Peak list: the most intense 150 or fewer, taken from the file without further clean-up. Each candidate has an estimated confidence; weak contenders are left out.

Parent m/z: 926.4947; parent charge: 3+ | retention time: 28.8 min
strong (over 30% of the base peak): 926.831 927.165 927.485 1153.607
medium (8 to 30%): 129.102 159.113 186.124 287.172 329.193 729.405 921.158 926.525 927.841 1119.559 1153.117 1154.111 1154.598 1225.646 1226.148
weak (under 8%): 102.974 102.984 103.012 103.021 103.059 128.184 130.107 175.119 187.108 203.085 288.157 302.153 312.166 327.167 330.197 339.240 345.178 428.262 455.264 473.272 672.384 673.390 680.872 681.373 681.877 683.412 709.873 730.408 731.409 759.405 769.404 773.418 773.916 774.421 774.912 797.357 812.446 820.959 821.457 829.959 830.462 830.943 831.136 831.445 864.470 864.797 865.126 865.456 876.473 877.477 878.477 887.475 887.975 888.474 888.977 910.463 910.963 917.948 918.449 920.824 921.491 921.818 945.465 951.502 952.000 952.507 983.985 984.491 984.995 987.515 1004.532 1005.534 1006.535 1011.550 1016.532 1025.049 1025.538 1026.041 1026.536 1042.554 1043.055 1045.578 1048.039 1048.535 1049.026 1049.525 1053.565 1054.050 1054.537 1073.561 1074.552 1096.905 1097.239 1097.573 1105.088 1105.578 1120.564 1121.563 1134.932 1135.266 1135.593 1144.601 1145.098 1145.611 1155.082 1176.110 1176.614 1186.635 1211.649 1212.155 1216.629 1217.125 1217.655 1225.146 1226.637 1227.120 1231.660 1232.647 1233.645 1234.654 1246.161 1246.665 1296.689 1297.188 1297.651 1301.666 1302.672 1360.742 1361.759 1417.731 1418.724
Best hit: SVTGKPIKFSGEGEKLDQFGPFVPGR [secure, 99%]
Formula: C127H197N33O37; Calculated mass: 2776.4548 Da; Precursor error: +2.7 ppm; Bond coverage: 18 of 25; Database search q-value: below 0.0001; Organism: Akkermansia muciniphila
Ion assignments:
y1: 175.119
y3: 329.193
y4: 428.262
y6: 672.384
y7: 729.405
y8: 876.473
y9: 1004.532
y10: 1119.559
y11: 1232.647
y12: 1360.742
y12++: 680.872
y14++: 773.916
y17++: 910.463
y18++: 983.985
y19++: 1048.039
y21++: 1153.117
b2: 187.108
b3: 288.157
b4: 345.178
b5: 473.272
b7: 683.412
b12: 1231.660
b14: 1417.731
b15++: 773.418
b16++: 829.959
b17++: 887.475
b18++: 951.502
b19++: 1025.049
b23++: 1225.146
y3-NH3: 312.166
y9-NH3: 987.515
y21-NH3++: 1144.601
b4-H2O: 327.167
b5-H2O: 455.264
b16-H2O++: 820.959
b16-NH3++: 821.457
b19-NH3++: 1016.532
b23-NH3++: 1216.629
a2: 159.113
parent-NH3+++: 920.824
internal GK: 186.124
internal TGK: 287.172
internal KPI: 339.240
y3 M+1: 330.197
y6 M+1: 673.390
y12++ M+1: 681.373
y12++ M+2: 681.877
y7 M+1: 730.408
y7 M+2: 731.409
y14++ M+1: 774.421
b16++ M+1: 830.462
y8 M+1: 877.477
y8 M+2: 878.477
b17++ M+1: 887.975
b17++ M+2: 888.474
b17++ M+3: 888.977
y17++ M+1: 910.963
parent-NH3+++ M+1: 921.158
parent-NH3+++ M+2: 921.491
parent-NH3+++ M+3: 921.818
b18++ M+1: 952.000
b18++ M+2: 952.507
y9 M+1: 1005.534
y9 M+2: 1006.535
y19++ M+1: 1048.535
y10 M+1: 1120.564
y10 M+2: 1121.563
y21-NH3++ M+1: 1145.098
b23-NH3++ M+1: 1217.125
y11 M+1: 1233.645
y11 M+2: 1234.654
b14 M+1: 1418.724

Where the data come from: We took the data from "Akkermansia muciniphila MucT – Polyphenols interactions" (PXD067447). The sample material stems from Akkermansia muciniphila ATCC BAA-835. The digestion used trypsin. Spectra were acquired by HCD fragmentation; the instrument was Orbitrap Exploris 480.